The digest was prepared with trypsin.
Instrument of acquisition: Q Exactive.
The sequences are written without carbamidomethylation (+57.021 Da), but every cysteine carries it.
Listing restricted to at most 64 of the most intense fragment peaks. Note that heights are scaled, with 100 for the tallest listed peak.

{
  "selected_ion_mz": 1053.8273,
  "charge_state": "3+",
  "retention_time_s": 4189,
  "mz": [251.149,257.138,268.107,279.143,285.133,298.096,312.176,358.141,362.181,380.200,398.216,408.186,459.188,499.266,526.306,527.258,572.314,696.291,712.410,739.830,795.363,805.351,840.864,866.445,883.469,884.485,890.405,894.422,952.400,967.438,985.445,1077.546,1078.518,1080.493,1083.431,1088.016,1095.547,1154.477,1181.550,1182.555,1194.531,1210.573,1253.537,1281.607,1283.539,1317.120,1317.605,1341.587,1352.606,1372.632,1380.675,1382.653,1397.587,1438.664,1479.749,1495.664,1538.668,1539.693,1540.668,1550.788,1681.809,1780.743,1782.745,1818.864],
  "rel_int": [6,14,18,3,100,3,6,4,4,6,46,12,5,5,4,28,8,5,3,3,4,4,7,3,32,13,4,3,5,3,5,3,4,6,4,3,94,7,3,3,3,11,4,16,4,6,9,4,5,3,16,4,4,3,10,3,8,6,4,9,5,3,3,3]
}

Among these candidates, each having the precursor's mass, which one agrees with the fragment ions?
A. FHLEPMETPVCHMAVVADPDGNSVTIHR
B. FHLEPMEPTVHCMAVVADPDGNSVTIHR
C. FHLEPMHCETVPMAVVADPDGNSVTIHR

Answer: A (FHLEPMETPVCHMAVVADPDGNSVTIHR).

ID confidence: 0.99
Ions assigned: 312.18: y2; 526.31: y4; 712.41: y6; 883.47: y8; 1095.55: y10; 1210.57: y11; 1281.61: y12; 1380.68: y13; 1479.75: y14; 1550.79: y15; 1681.81: y16; 1818.86: y17; 1088.02: y20++; 1317.12: y24++; 285.13: b2; 398.22: b3; 527.26: b4; 985.45: b8; 1181.55: b10; 1341.59: b11; 739.83: b12++; 805.35: b13++; 840.86: b14++; 890.41: b15++; 1317.61: b24++; 866.45: y8-NH3; 1077.55: y10-H2O; 1078.52: y10-NH3; 1194.53: y22-NH3++; 1372.63: y25-H2O++; 380.20: b3-H2O; 967.44: b8-H2O; 257.14: a2; 499.27: a4; 251.15: internal-HL; 298.10: internal-CH; 358.14: internal-EPM; 459.19: internal-PMET; 696.29: internal-PVCHMA; 1182.56: b10 M+1